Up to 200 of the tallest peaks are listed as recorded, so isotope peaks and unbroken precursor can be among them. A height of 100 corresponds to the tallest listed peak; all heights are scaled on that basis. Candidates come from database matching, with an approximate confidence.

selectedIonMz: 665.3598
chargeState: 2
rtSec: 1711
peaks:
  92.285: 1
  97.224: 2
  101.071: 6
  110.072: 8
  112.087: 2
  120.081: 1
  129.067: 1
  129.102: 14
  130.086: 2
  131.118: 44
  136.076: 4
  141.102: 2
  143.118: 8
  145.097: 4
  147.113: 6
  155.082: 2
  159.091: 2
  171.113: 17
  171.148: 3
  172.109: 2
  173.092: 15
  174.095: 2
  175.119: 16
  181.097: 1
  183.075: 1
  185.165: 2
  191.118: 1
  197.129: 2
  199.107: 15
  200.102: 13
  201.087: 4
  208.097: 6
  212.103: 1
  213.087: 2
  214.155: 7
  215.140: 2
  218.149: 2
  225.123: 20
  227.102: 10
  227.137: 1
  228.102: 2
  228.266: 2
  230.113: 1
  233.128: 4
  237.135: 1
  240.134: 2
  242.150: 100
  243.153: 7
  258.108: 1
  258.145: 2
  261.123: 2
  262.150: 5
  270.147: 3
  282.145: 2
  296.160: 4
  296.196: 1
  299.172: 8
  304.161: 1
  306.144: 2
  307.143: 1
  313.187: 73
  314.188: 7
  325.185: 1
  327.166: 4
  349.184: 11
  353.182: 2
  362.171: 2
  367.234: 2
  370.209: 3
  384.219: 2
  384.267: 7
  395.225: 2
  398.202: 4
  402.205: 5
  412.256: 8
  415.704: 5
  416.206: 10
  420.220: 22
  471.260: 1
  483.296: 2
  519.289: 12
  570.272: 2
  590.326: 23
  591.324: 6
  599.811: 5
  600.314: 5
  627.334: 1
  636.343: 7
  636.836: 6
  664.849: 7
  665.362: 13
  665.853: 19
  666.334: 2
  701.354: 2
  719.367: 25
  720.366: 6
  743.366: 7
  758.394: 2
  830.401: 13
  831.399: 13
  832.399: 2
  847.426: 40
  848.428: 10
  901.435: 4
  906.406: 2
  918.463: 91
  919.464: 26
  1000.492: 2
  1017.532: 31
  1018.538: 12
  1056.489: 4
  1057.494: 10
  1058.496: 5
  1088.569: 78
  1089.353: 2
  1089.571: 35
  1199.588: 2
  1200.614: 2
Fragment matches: 175.12 = y1 +R, 262.15 = y2 +S, 349.18 = y3 +S, 420.22 = y4 +A, 519.29 = y5 +V, 590.33 = y6 +A, 719.37 = y7 +E, 847.43 = y8 +Q, 918.46 = y9 +A, 1017.53 = y10 +V, 1088.57 = y11 +A, 242.15 = b2 +LQ, 313.19 = b3 +A, 412.26 = b4 +V, 483.30 = b5 +A, 701.35 = y7-18, 830.40 = y8-17, 415.70 = y8-17^2+, 901.44 = y9-17, 599.81 = y12-18^2+, 225.12 = b2-17, 296.16 = b3-17, 395.23 = b4-17, 214.16 = a2, 665.36 = precursor^2+, 143.12 = internal AV-28, 171.11 = internal AV, 172.11 = internal QA-28, 173.09 = internal EA-28, 183.08 = internal EA-18, 200.10 = internal QA, 201.09 = internal EA, 230.11 = internal QE-28, 240.13 = internal VAS-18, 258.11 = internal QE, 258.15 = internal VAS, 299.17 = internal QAV, 370.21 = internal QAVA, 101.07 = imm. Q, 112.09 = imm. R-17, 174.10 = internal EA-28 iso1, 243.15 = b2 iso1, 314.19 = b3 iso1, 591.32 = y6 iso1, 600.31 = y12-18^2+ iso1, 720.37 = y7 iso1, 831.40 = y8-17 iso1, 832.40 = y8-17 iso2, 848.43 = y8 iso1, 919.46 = y9 iso1, 1018.54 = y10 iso1, 1089.57 = y11 iso1
Candidate: LQAVAQEAVASSR
Match confidence: 99%
Mods: none
Molecular formula: C55H96N18O20
Precursor mass error: +0.2 ppm
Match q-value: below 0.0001
Source protein: Sigma-54 dependent transcriptional regulator (MXAN_5680, Q1D0K5)
Organism: Myxococcus xanthus

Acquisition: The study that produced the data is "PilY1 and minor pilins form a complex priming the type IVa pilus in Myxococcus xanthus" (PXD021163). The sample under study is from Myxococcus xanthus DK 1622. Conditions of this sample: strain: DK1622 derivative. The peptides come from proteins digested with trypsin. The peptides were measured on Q Exactive.